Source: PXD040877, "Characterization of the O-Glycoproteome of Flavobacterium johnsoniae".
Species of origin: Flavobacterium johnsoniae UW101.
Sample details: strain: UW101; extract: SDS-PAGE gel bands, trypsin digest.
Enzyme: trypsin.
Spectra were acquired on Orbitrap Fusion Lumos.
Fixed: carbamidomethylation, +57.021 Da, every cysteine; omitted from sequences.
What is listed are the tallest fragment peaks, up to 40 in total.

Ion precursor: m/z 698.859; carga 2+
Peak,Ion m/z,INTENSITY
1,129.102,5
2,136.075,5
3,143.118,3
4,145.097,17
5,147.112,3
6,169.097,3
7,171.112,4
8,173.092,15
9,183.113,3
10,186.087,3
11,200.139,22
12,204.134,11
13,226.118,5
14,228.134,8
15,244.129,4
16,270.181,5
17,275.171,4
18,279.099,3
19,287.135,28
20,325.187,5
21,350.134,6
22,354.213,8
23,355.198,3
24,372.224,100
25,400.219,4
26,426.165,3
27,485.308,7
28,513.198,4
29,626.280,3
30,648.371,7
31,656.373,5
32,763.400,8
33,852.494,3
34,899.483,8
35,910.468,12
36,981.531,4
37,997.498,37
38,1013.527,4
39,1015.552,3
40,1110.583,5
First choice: TANISFDYLPAGK (prob. 99%)
Modifications: none
Intensity explained: 86%
Bond coverage: 11 of 12
Source protein: Candidate alpha-glucosidase Glycoside hydrolase family 97 (Fjoh_1209, A5FKN5)
Protein positions: 640-652
Protein's organism: Flavobacterium johnsoniae
Observed mass: 1395.703 Da
What each peak is: 372.224 [y4] | 997.498 [y9] | 287.135 [b3] | 200.139 [NI-CO internal] | 145.097 [a2] | 173.092 [b2] | 910.468 [y8] | 204.134 [y2] | 354.213 [y4-H2O] | 763.400 [y7] | 228.134 [NI internal] | 485.308 [y5] | 648.371 [y6] | 350.134 [SFD internal] | 129.102 [y1-H2O] | 226.118 [PAG internal] | 1110.583 [y10] | 136.075 [imm Y] | 275.171 [y3] | 513.198 [SFDY internal] | 400.219 [b4] | 355.198 [y4-NH3] | 426.165 [FDY internal] | 186.087 [AN internal] | 279.099 [DY internal] | 147.112 [y1] | 169.097 [PA internal]